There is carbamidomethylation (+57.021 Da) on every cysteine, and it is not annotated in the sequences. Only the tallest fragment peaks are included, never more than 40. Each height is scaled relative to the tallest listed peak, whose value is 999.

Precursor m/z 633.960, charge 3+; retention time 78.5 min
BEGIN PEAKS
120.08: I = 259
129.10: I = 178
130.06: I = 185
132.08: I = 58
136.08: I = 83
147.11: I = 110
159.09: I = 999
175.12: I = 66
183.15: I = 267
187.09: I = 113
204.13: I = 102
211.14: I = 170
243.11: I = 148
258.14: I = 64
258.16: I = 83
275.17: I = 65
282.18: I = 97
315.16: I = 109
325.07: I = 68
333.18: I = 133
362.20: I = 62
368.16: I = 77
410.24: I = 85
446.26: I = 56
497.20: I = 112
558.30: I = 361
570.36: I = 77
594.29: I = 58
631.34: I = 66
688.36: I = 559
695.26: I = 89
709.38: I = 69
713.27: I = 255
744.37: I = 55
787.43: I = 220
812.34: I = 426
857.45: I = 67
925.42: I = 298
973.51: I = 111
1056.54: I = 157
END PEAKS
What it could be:
1) VQSTQDEFEELTMSQK, probable, 85%
PTMs: none | Explained intensity: 14% | Cleavages seen: 5 of 15 | Source protein: Deoxycytidine kinase (DCK, P27707) | Position in protein: 61-76 | Organism: Homo sapiens | Neutral mass: 1898.858 Da | Order taken from the database: V1-S3, T4-L11, T12-M13
Fragment assignments:
Imm-F 120.08
y1-H2O 129.10
y1 147.11
y2-NH3 258.14
y2 275.17
b3 315.16
y3 362.20
y5 594.29

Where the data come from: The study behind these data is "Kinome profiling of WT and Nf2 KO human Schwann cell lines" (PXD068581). The sample under study is from Homo sapiens. Experimental condition: strain: hTERT ipn02.3 2lambda Schwann cell line; material: cultured Schwann cells; genotype: NF2 knockout; clone: NF2 knockout clone 3; medium: DMEM with 10% fetal bovine serum; extract: multiplexed kinase inhibitor bead (MIB) enrichment. Protease used: trypsin. The mass spectrometer used was Q Exactive HF, with HCD as the fragmentation method.